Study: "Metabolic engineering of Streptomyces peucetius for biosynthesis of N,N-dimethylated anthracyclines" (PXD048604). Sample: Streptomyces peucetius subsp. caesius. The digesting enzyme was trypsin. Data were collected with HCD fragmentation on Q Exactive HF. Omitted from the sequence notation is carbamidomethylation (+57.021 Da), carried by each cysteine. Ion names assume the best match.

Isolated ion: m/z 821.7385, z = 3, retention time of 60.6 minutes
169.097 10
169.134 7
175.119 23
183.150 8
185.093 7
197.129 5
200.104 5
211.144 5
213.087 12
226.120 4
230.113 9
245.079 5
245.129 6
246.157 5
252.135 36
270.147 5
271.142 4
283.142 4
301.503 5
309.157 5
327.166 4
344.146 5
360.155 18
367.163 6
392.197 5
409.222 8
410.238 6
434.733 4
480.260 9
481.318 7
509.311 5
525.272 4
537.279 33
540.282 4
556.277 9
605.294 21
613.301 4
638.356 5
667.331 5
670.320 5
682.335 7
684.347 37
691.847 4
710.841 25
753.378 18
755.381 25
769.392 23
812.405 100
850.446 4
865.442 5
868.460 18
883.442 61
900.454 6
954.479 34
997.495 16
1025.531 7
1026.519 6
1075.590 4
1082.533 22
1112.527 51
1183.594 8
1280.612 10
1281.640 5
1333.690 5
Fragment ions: 175.12 -> y1 +R | 246.16 -> y2 +A | 409.22 -> y3 +Y | 480.26 -> y4 +A | 537.28 -> y5 +G | 684.35 -> y6 +F | 755.38 -> y7 +A | 812.41 -> y8 +G | 883.44 -> y9 +A | 954.48 -> y10 +A | 1025.53 -> y11 +A | 1082.53 -> y12 +G | 1183.59 -> y13 +T | 213.09 -> b2 +DP | 360.16 -> b3 +F | 556.28 -> b5 +PV | 613.30 -> b6 +G | 670.32 -> b7 +G | 769.39 -> b8 +V | 868.46 -> b9 +V | 997.50 -> b10 +E | 1112.53 -> b11 +D | 1280.61 -> b13 +PA | 392.20 -> y3-NH3 | 850.45 -> b9-H2O | 185.09 -> a2 | 169.10 -> int. PA | 169.13 -> int. PV-CO | 197.13 -> int. PV | 200.10 -> int. GAA | 230.11 -> int. ATG | 245.08 -> int. ED | 245.13 -> int. PF | 252.14 -> int. PAT-H2O | 270.15 -> int. PAT | 271.14 -> int. GAAA | 327.17 -> int. PATG | 344.15 -> int. VED | 410.24 -> int. PVGGV | 509.31 -> int. PVGGVV
Call: DPFPVGGVVEDPATGAAAGAFGAYAR
Estimated confidence: near certain
Formula: C111H163N29O35; Share of listed intensity explained: 79%; Protein match: PhzF family phenazine biosynthesis protein (OGH68_30175, A0ABY6IEA9); Location: 217-242